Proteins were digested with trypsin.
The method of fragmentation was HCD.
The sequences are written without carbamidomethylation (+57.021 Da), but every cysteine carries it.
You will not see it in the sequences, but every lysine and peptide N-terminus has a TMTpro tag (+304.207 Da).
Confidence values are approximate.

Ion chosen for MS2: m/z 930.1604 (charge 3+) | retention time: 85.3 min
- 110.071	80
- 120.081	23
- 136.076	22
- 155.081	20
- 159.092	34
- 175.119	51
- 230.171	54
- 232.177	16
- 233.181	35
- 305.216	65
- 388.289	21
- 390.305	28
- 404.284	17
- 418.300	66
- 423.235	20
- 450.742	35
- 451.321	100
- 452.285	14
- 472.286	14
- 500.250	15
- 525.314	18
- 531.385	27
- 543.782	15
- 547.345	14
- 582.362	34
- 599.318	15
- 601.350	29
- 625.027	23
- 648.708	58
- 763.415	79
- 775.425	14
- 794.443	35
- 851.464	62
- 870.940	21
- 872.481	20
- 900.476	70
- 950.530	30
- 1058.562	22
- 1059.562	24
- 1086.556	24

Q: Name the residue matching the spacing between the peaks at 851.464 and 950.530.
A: With a residue mass of 99.068, valine (V) matches the gap of 99.066.

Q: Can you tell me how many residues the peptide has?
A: Its length is 20 residues.

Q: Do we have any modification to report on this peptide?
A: Modifications to report: none.

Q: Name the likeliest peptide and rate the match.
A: IETDHWPGPPSFAVVGPDMK
Confidence: confident

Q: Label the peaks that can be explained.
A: 451.321 (y1+), 110.071 (immonium H), 763.415 (b4+), 900.476 (b5+), 418.300 (b1+), 305.216 (cleaved tag), 851.464 (y5+), 450.742 (b5++), 794.443 (y4+), 582.362 (y2+), 159.092 (immonium W), 950.530 (y6+), 390.305 (a1+), 1059.562 (a6+ isotope), 1086.556 (b6+), 120.081 (immonium F), 1058.562 (a6+), 872.481 (a5+), 155.081 (internal-PG), 599.318 (internal-PPSFAV), 543.782 (b6++), 500.250 (internal-PPSFA), 547.345 (b2+)

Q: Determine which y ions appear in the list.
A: y1, y2, y4, y5 and y6.

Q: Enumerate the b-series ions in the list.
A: b1, b2, b4, b5 and b6.

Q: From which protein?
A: Actin-binding LIM protein 1 (ABLIM1, O14639), residues 564 to 583.